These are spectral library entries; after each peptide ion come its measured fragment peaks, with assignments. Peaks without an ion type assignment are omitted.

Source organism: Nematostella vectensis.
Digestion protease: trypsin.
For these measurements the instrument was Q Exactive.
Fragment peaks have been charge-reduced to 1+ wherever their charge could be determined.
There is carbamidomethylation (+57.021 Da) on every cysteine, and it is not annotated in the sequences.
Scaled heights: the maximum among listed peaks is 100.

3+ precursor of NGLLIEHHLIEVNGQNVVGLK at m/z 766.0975
172.072 48 b2+
268.129 48 b3-NH3+
285.156 100 b3+
317.218 35 y3+
416.287 24 y4+
914.483 17 b8+
928.521 58 y9+
1006.577 51 y18++
1027.570 29 b9+
1156.629 31 y11+
1269.696 54 b11+
1269.725 25 y12+
1656.920 17 y15+
1785.951 19 y16+
1882.007 18 y17-NH3+
1899.043 60 y17+
Conf.: very strong